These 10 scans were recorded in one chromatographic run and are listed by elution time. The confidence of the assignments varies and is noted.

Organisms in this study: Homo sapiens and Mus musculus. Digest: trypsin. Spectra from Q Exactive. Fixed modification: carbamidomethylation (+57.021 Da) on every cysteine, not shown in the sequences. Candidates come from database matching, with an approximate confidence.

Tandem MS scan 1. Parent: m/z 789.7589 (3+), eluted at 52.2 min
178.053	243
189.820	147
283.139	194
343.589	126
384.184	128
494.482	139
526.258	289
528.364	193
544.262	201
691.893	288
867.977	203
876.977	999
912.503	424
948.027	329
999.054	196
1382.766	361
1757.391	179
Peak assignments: {"283.139": "b4-H2O", "526.258": "b7-H2O", "528.364": "y4", "544.262": "b7", "691.893": "y13²⁺", "867.977": "y17-H2O²⁺", "876.977": "y17²⁺", "912.503": "y18²⁺", "948.027": "y19²⁺", "1382.766": "y13"}
Candidate: AASAATAAPTATPAAQESGTIPKKR
Match confidence: 60%
Close rivals: none found
Observed mass: 2366.255 Da

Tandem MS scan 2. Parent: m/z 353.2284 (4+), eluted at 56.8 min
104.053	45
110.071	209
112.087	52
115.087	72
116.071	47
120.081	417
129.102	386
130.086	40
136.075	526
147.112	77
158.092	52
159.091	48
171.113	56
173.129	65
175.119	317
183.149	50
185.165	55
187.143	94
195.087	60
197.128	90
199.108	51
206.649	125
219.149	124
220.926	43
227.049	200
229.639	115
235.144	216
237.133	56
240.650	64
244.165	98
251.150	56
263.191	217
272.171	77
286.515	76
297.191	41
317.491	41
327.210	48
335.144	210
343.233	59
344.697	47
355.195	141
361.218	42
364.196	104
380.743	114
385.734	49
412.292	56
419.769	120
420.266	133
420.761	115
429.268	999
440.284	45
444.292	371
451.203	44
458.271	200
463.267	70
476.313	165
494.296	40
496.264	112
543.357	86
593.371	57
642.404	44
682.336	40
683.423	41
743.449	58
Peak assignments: {"112.087": "immonium R-NH3", "158.092": "y1-NH3", "175.119": "y1", "286.515": "y7³⁺", "343.233": "b3", "380.743": "y6²⁺", "412.292": "a4", "420.266": "y7-H2O²⁺", "429.268": "y7²⁺", "440.284": "b4", "458.271": "int. TSLR", "642.404": "y5-NH3", "683.423": "int. PTSLRK", "743.449": "y6-NH3"}
Candidate: IKTPIPTSLRKR
Match confidence: 90%
Close rivals: none found
Modifications: none | Calculated monoisotopic mass: 1408.8878 Da | Observed mass: 1408.884 Da

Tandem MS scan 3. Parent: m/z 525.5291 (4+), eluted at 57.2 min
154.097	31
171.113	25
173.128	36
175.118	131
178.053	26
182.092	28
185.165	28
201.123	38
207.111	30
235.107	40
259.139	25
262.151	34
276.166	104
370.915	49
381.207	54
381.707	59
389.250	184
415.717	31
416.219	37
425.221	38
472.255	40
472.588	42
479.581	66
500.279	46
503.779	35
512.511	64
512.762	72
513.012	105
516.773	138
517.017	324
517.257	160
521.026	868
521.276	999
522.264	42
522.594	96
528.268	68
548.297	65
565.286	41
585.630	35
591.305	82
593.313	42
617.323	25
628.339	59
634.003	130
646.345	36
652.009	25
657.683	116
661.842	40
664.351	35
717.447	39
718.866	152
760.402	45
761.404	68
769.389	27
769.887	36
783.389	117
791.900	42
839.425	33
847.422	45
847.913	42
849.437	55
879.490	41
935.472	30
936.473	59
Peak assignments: {"175.118": "y1", "182.092": "b2-H2O", "259.139": "y2-NH3", "276.166": "y2", "389.250": "y3", "416.219": "y7²⁺", "472.255": "y12³⁺", "472.588": "y12³⁺ 13C", "500.279": "y4-NH3", "521.026": "parent-H2O⁴⁺", "521.276": "parent-NH3⁴⁺", "528.268": "b14³⁺", "548.297": "y14³⁺", "591.305": "y15³⁺", "628.339": "y5-H2O", "634.003": "y16³⁺", "646.345": "y5", "657.683": "y17³⁺", "661.842": "b12-NH3²⁺", "718.866": "b13-NH3²⁺", "783.389": "b14-NH3²⁺", "791.900": "b14²⁺", "847.422": "b15-NH3²⁺"}
Candidate: QAKELDRERAAANEQLTR
Match confidence: 99%
Close rivals: none found
Modifications: none | Calculated monoisotopic mass: 2098.0879 Da | Observed mass: 2098.087 Da

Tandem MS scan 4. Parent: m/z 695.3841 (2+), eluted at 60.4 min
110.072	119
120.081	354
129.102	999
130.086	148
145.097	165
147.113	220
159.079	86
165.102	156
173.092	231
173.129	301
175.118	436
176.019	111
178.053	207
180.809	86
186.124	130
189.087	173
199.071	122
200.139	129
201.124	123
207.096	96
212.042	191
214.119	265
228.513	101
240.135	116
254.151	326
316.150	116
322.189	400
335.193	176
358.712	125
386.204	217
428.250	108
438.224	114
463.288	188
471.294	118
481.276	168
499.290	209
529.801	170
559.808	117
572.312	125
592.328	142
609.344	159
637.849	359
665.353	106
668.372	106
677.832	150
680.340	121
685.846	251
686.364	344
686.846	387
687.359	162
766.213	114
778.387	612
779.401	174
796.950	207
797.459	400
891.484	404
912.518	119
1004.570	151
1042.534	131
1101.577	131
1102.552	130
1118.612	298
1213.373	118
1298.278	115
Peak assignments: {"145.097": "a2", "173.092": "b2", "189.087": "y2-H2O", "207.096": "y2", "254.151": "b3-H2O", "335.193": "y3", "386.204": "b4", "428.250": "int. TVNL", "463.288": "y4", "471.294": "a5", "481.276": "b5-H2O", "499.290": "b5", "559.808": "y10²⁺", "592.328": "y5", "609.344": "y11²⁺", "778.387": "y7", "891.484": "y8", "1004.570": "y9", "1101.577": "y10-NH3", "1118.612": "y10"}
Candidate: ATVNLLGEEKKST
Match confidence: 99%
Close rivals: none found
Modifications: none | Calculated monoisotopic mass: 1388.7511 Da | Observed mass: 1388.754 Da

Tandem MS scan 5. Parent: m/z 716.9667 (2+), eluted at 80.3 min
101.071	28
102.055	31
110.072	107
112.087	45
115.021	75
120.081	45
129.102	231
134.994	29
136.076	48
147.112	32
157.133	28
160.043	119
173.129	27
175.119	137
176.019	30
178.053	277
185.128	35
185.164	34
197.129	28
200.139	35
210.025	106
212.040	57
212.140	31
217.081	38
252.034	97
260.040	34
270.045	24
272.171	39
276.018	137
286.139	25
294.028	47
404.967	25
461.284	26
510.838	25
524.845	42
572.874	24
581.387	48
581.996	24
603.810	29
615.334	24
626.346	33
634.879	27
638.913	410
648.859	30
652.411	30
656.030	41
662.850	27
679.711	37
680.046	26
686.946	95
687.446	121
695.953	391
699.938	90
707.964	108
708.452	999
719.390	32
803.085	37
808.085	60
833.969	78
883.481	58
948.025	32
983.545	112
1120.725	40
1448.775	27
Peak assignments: {"112.087": "immonium R-NH3", "175.119": "y1", "272.171": "y2", "524.845": "b10²⁺", "572.874": "b11-NH3²⁺", "581.387": "b11²⁺", "638.913": "y12²⁺", "652.411": "y6", "707.964": "parent-H2O²⁺", "708.452": "parent-NH3²⁺", "1120.725": "y11"}
Candidate: RRVGLKAPGIIPR
Match confidence: 90%
Close rivals: none found
Modifications: none | Calculated monoisotopic mass: 1431.9150 Da | Observed mass: 1431.919 Da

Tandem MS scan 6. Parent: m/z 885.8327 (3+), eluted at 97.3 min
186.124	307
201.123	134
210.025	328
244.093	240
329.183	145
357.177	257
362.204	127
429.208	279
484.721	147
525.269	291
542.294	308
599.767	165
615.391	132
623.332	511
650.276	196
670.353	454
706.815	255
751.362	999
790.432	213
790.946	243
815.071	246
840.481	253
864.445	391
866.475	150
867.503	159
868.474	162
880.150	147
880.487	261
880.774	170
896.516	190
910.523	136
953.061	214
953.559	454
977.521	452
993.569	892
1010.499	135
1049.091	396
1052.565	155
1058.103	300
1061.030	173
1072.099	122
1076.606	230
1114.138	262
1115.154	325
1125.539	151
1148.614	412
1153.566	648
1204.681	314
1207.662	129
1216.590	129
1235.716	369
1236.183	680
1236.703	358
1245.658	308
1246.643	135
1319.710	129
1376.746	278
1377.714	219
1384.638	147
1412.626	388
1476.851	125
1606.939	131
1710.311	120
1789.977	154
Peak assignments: {"186.124": "b2", "244.093": "int. GGE", "357.177": "int. GGEI", "362.204": "y4", "429.208": "b5", "525.269": "y5", "542.294": "b6", "670.353": "b7", "751.362": "y7", "790.432": "b16²⁺", "864.445": "y8", "866.475": "b9", "880.150": "parent-NH3³⁺", "880.487": "parent-NH3³⁺ 13C", "896.516": "b18²⁺", "953.061": "b19²⁺", "953.559": "b19²⁺ 13C", "977.521": "y9", "993.569": "y19²⁺", "1049.091": "y20-NH3²⁺", "1052.565": "b11", "1076.606": "y10", "1114.138": "y21²⁺", "1204.681": "y11", "1319.710": "y12", "1376.746": "y13", "1789.977": "y17"}
Candidate: GKGGEIQPVSVKVGDKVLLPEYGGTK
Match confidence: 99%
Close rivals: none found
Modifications: none | Calculated monoisotopic mass: 2654.4643 Da | Observed mass: 2654.476 Da

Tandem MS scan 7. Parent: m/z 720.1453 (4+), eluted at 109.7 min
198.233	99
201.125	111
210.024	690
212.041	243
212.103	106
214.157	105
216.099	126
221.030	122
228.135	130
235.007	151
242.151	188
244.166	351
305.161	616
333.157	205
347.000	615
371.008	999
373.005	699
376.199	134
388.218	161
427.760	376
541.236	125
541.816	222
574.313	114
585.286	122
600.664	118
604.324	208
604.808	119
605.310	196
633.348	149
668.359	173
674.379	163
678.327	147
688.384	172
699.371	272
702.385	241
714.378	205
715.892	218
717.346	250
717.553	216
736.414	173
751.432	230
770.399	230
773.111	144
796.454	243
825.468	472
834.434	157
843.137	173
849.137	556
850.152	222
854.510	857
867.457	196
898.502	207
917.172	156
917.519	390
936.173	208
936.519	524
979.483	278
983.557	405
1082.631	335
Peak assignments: {"244.166": "y2", "305.161": "a4", "333.157": "b4", "388.218": "y4", "427.760": "y8²⁺", "541.816": "y10²⁺", "702.385": "y26⁴⁺", "715.892": "parent-NH3⁴⁺", "770.399": "b15²⁺", "796.454": "y21³⁺", "825.468": "y22³⁺", "834.434": "b16²⁺", "849.137": "y23³⁺", "854.510": "y8", "917.172": "y25³⁺", "936.173": "y26³⁺", "983.557": "y9", "1082.631": "y10"}
Candidate: AGGFASALERHSELLQKVEPLQKGSPK
Match confidence: 90%
Close rivals: none found
Modifications: none | Calculated monoisotopic mass: 2876.5508 Da | Observed mass: 2876.552 Da

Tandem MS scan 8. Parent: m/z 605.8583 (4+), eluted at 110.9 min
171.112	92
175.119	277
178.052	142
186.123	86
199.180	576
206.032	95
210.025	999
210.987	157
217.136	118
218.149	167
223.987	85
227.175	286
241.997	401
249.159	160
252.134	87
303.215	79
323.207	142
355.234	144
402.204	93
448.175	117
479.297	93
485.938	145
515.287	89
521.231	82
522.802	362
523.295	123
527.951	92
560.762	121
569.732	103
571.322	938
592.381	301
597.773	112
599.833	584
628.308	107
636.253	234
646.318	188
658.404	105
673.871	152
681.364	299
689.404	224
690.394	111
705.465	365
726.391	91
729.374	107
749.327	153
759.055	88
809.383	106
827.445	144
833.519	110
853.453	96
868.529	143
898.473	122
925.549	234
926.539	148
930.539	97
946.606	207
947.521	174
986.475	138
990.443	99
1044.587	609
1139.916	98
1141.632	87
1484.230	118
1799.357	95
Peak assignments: {"199.180": "a2", "218.149": "y2", "227.175": "b2", "252.134": "int. GPP", "323.207": "int. PPK", "355.234": "b3", "479.297": "int. PPKGV", "522.802": "y10²⁺", "571.322": "y11²⁺", "592.381": "int. PPKGVL", "599.833": "y12²⁺", "681.364": "y13²⁺", "689.404": "y20³⁺", "833.519": "b8", "946.606": "b9", "947.521": "y9", "1044.587": "y10", "1141.632": "y11"}
Candidate: LLQPPKGVLLYGPPGCGKTLIAK
Match confidence: 90%
Close rivals: none found
Modifications: only the fixed ones | Calculated monoisotopic mass: 2419.4025 Da | Observed mass: 2419.404 Da
Looks chimeric with: KGTDIMYTGTLDCWR/3 at m/z 606.28, with y1 175.119, b2 186.123, y3 521.231, y4 636.253, b6 646.318, b7 809.383

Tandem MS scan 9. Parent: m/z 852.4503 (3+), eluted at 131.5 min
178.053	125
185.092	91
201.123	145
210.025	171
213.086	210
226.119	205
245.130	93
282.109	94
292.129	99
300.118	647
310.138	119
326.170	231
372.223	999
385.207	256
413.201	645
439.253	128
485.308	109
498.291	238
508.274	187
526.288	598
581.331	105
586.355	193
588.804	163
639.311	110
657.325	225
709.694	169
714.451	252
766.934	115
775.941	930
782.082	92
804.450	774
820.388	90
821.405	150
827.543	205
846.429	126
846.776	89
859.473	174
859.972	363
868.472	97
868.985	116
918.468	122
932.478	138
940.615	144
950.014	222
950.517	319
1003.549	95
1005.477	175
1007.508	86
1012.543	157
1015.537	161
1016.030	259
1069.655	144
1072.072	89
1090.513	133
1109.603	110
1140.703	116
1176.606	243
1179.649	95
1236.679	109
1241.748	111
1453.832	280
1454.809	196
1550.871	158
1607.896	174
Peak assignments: {"185.092": "b2", "213.086": "int. PD", "226.119": "int. PQ", "245.130": "int. LM", "282.109": "b3-H2O", "292.129": "int. YQ", "300.118": "b3", "310.138": "int. PPD", "326.170": "int. PDL", "372.223": "y3", "385.207": "a4", "413.201": "b4", "439.253": "int. PDLL", "485.308": "y4", "498.291": "a5", "508.274": "b5-H2O", "526.288": "b5", "586.355": "y5", "639.311": "b6-H2O", "657.325": "b6", "714.451": "y6", "766.934": "y14-H2O²⁺", "775.941": "y14²⁺", "804.450": "y15²⁺", "820.388": "b7", "827.543": "y7", "846.776": "parent-NH3³⁺", "859.473": "y16-H2O²⁺", "859.972": "y16-NH3²⁺", "868.472": "y16²⁺", "940.615": "y8", "950.014": "y17²⁺", "950.517": "y17²⁺ 13C", "1005.477": "b9", "1015.537": "y18²⁺", "1069.655": "y9", "1072.072": "y19²⁺", "1140.703": "y10", "1241.748": "y11", "1453.832": "y13", "1550.871": "y14", "1607.896": "y15"}
Candidate: SPDLLMYQGPPDTAEIIKTLPQK
Match confidence: 99%
Close rivals: none found
Modifications: none | Calculated monoisotopic mass: 2554.3353 Da | Observed mass: 2554.329 Da

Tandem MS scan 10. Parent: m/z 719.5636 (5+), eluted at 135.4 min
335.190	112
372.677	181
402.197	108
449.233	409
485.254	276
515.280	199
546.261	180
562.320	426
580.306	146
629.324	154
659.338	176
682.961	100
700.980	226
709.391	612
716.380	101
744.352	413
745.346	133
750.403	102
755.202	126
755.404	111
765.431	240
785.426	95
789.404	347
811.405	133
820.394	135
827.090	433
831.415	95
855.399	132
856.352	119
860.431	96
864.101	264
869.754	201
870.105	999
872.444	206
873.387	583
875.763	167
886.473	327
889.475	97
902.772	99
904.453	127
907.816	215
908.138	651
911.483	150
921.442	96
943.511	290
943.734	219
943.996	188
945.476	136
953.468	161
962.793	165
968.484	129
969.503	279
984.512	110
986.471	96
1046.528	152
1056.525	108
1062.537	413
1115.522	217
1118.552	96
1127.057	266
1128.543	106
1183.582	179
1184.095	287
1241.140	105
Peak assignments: {"335.190": "y3", "372.677": "b7²⁺", "402.197": "b4", "449.233": "y4", "485.254": "y8²⁺", "515.280": "b5", "562.320": "y5", "629.324": "b6", "709.391": "y6", "744.352": "b7", "789.404": "y20³⁺", "827.090": "y21³⁺", "855.399": "b8-H2O", "856.352": "b8-NH3", "870.105": "y22³⁺", "872.444": "y7", "873.387": "b8", "875.763": "b23³⁺", "904.453": "y15²⁺", "907.816": "y23³⁺", "968.484": "y16²⁺", "969.503": "y8", "986.471": "b9", "1056.525": "y9", "1062.537": "y18²⁺", "1115.522": "b10", "1118.552": "y19-NH3²⁺", "1127.057": "y19²⁺", "1183.582": "y20²⁺"}
Candidate: DGKTLNDELEIIEGMKFDRGYISPYFINTSK
Match confidence: 99%
Close rivals: none found
Modifications: none | Calculated monoisotopic mass: 3592.7760 Da | Observed mass: 3592.782 Da